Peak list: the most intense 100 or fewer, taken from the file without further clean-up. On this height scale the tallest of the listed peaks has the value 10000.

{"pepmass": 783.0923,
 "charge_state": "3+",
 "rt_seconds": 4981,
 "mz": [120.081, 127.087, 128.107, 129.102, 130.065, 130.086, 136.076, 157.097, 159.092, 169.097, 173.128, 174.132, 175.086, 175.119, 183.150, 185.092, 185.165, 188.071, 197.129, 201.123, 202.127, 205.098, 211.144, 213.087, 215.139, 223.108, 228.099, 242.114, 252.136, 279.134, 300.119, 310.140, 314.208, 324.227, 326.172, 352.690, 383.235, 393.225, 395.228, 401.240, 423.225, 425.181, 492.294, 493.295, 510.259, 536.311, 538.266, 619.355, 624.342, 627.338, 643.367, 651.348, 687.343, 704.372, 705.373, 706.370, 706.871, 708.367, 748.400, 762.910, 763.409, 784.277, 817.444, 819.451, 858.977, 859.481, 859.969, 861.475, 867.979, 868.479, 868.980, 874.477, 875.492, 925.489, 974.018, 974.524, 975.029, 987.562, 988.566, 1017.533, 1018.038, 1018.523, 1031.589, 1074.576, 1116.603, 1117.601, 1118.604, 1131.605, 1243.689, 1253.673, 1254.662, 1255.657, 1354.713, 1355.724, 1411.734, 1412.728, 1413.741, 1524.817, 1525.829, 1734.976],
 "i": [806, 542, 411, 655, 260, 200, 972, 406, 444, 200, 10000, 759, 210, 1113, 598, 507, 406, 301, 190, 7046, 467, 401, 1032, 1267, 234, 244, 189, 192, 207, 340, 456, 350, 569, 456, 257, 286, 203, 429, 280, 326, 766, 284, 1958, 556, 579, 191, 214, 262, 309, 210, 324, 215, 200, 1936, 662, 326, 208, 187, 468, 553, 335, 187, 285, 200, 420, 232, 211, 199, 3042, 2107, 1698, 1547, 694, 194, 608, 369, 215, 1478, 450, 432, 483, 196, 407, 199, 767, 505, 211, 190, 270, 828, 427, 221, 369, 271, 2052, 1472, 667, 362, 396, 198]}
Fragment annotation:
- y1+, 175.119
- y3+, 393.225
- y4+, 492.294
- y6+, 704.372
- y6++, 352.690
- y8+, 874.477
- y9+, 987.562
- y10+, 1116.603
- y11+, 1253.673
- y11++, 627.338
- y12+, 1354.713
- y13+, 1411.734
- y14+, 1524.817
- y14++, 762.910
- y15++, 819.451
- y16++, 867.979
- y17++, 925.489
- y18++, 974.018
- y19++, 1017.533
- b2+, 201.123
- b3+, 314.208
- b4+, 401.240
- y6-NH3+, 687.343
- y16-H2O++, 858.977
- a2+, 173.128
- SP-CO internal, 157.097
- PL-CO internal, 183.150
- SP internal, 185.092
- PL internal, 211.144
- PD internal, 213.087
- SPD internal, 300.119
- PDP internal, 310.140
- PLI internal, 324.227
- DPL internal, 326.172
- PDPL internal, 423.225
- PDPLI internal, 536.311
- PLIGTH internal, 619.355
- imm F, 120.081
- a2+ iso1, 174.132
- b2+ iso1, 202.127
- y4+ iso1, 493.295
- y6+ iso1, 705.373
- y6+ iso2, 706.370
- y14++ iso1, 763.409
- y16-H2O++ iso1, 859.481
- y16++ iso1, 868.479
- y16++ iso2, 868.980
- y18++ iso1, 974.524
- y18++ iso2, 975.029
- y9+ iso1, 988.566
- y19++ iso1, 1018.038
- y10+ iso1, 1117.601
- y10+ iso2, 1118.604
- y12+ iso1, 1355.724
- y13+ iso1, 1412.728
- y13+ iso2, 1413.741
- y14+ iso1, 1525.829
Putative peptide: TVISPDPLIGTHEIGIPDVFAR
Match probability: 0.99
PTMs: none; Molecular formula: C107H171N27O32; Theoretical neutral mass: 2346.2583 Da; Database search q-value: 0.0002; Protein match: DNA-directed RNA polymerase subunit (PTSG_00190, F2TVS2); Residues: 428-449; Observed mass: 2346.255 Da

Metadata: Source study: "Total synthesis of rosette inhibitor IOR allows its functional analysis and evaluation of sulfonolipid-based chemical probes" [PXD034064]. Protein cleavage by trypsin.